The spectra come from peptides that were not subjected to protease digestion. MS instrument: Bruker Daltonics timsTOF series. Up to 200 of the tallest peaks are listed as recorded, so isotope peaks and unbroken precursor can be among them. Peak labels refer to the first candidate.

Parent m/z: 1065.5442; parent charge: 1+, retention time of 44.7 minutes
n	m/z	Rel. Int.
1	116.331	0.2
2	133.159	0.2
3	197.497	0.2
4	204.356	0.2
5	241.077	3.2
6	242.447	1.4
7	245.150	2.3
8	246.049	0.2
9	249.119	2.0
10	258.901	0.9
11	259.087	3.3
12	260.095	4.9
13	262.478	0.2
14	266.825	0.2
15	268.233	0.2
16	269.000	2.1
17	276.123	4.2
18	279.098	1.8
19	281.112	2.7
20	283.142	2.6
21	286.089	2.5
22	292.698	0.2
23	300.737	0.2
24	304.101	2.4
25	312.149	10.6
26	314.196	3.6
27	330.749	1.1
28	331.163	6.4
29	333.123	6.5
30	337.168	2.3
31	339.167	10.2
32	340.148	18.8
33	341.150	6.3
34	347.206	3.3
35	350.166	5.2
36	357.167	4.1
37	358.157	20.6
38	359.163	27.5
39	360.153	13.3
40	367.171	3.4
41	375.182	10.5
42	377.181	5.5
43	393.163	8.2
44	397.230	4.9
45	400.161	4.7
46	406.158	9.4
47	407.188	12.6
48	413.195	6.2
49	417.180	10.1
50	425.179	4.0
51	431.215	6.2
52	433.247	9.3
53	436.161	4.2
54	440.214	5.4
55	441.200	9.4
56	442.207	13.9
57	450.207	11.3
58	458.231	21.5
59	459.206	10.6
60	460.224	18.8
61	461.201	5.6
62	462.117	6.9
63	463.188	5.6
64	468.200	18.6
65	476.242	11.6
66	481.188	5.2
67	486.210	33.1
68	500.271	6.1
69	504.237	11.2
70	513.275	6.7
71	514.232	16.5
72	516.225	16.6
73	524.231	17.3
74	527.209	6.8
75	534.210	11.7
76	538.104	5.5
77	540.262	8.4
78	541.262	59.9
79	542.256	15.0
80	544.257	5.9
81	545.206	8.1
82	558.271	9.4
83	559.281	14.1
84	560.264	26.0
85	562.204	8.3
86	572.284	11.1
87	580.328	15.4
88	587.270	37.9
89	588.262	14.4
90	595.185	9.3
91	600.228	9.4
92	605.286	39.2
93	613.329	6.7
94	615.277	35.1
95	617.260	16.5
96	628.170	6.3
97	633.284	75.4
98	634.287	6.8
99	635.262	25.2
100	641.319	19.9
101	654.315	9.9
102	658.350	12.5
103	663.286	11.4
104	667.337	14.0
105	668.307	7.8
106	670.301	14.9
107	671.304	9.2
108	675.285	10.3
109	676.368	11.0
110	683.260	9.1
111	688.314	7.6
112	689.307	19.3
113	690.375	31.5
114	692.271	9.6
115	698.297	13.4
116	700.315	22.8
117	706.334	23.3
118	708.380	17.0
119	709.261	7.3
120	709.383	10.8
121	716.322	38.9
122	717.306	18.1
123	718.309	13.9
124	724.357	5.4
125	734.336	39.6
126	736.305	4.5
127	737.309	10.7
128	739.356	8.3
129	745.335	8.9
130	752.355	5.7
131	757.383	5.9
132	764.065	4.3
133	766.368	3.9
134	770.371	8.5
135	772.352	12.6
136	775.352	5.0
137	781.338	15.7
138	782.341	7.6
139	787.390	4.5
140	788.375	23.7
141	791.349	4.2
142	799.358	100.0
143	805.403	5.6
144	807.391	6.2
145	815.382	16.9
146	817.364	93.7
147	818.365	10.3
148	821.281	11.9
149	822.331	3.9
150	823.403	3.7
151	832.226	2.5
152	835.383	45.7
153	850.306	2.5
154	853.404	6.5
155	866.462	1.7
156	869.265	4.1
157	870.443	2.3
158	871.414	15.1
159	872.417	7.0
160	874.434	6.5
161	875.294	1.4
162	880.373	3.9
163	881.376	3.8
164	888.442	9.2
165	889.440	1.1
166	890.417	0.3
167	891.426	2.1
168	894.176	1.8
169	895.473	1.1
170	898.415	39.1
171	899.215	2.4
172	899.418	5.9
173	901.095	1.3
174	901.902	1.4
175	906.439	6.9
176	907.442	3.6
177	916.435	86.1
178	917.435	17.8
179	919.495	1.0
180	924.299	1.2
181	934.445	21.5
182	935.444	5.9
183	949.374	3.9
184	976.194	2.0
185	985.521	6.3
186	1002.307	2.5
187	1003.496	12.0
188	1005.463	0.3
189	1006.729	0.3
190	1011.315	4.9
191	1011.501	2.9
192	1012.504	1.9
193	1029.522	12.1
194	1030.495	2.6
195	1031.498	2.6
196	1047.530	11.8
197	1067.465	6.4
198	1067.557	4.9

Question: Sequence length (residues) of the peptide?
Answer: It has 9 residues.

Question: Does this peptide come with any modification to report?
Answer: No modification to report.

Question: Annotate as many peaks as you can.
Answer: y4 (433.247) | y5 (580.328) | y6 (708.380) | b2 (259.087) | b3 (358.157) | b4 (486.210) | b5 (633.284) | b6 (734.336) | b7 (835.383) | b8 (934.445) | y6-H2O (690.375) | y8-NH3 (919.495) | b4-H2O (468.200) | b5-H2O (615.277) | b6-H2O (716.322) | b6-NH3 (717.306) | b7-H2O (817.364) | b8-H2O (916.435) | a5 (605.286) | a6 (706.334) | a7 (807.391) | a8 (906.439) | precursor-H2O (1047.530) | int. FTT (350.166) | int. QFT-H2O (359.163) | int. QFT (377.181) | int. VQFT (476.242) | int. EVQF (504.237) | b5 M+1 (634.287) | y6 M+1 (709.383) | b6-NH3 M+1 (718.309) | b7-H2O M+1 (818.365) | a8 M+1 (907.442) | b8-H2O M+1 (917.435) | b8 M+1 (935.444)

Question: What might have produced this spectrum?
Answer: EEVQFTTVL (high, 99%)

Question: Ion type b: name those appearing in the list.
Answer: b2, b3, b4, b5, b6, b7 and b8.

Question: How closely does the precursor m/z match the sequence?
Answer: The calculated m/z equals 1065.5463; accordingly, the error equals -1.9 ppm.